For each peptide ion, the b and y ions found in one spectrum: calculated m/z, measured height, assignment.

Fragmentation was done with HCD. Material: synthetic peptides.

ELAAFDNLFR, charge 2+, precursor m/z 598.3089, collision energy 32
175.119	11	y1
243.134	35	b2
314.171	16	b3
322.187	13	y2
385.208	3	b4
406.208	9	y6++
435.271	7	y3
441.727	2	y7++
533.788	1	y9++
549.314	38	y4
664.341	67	y5
811.410	100	y6
882.447	71	y7
953.484	99	y8
1066.568	1	y9

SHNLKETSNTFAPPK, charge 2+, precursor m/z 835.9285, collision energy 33
147.113	3	y1
225.098	43	b2
244.166	32	y2
339.141	19	b3
341.218	100	y3
412.255	8	y4
452.225	15	b4
559.324	2	y5
580.320	2	b5
709.363	3	b6
723.883	3	y13++
810.410	2	b7
861.446	3	y8
962.494	7	y9
1091.537	11	y10
1219.632	6	y11
1330.639	11	b12

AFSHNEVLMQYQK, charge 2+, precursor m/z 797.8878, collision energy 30
147.113	36	y1
219.113	20	b2
275.171	33	y2
306.145	4	b3
438.235	79	y3
443.204	30	b4
449.725	4	b8++
515.245	5	b9++
557.247	31	b5
566.293	43	y4
579.274	11	b10++
645.319	96	y10++
660.806	3	b11++
686.289	60	b6
688.835	75	y11++
697.334	70	y5
762.369	18	y12++
785.358	78	b7
810.418	68	y6
898.442	100	b8
909.486	47	y7
1029.482	56	b9
1038.529	41	y8
1152.572	90	y9
1157.541	55	b10
1289.631	12	y10
1320.604	24	b11
1376.663	18	y11

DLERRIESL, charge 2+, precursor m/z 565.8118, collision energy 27
132.102	6	y1
219.134	12	y2
229.118	3	b2
335.685	3	b5++
387.235	42	y6++
392.227	4	b6++
451.756	6	y7++
456.749	19	b7++
500.265	4	b8++
508.298	100	y8++
617.362	2	y5

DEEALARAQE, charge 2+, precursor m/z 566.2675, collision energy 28
148.060	17	y1
245.077	99	b2
276.119	5	y2
344.193	3	y6++
347.156	4	y3
374.119	61	b3
379.711	1	y7++
393.193	2	b7++
428.712	1	b8++
444.233	3	y8++
445.157	48	b4
492.741	2	b9++
503.257	30	y4
508.754	1	y9++
558.241	8	b5
574.294	100	y5
629.278	2	b6
687.378	74	y6
758.416	73	y7
785.379	11	b7
856.416	9	b8
887.458	45	y8
984.474	9	b9

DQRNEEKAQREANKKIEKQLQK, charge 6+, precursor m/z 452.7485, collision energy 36
147.113	100	y1
194.631	5	y3++
200.601	8	b3++
244.093	20	b2
257.622	4	b4++
258.661	7	y4++
275.171	32	y2
322.143	12	b5++
322.708	10	y5++
338.882	12	y8+++
387.229	12	y6++
388.255	66	y3
400.194	38	b3
443.771	65	y7++
486.231	20	b8++
507.819	19	y8++
514.237	32	b4
516.314	26	y4
523.917	11	b13+++
566.615	16	b14+++
581.008	6	y14+++
604.687	37	y15+++
609.314	18	b15+++
643.279	43	b5
644.409	28	y5
647.008	6	b16+++
647.385	10	y16+++
690.023	8	b17+++
772.322	13	b6
773.452	24	y6
785.372	13	b13++
886.536	10	y7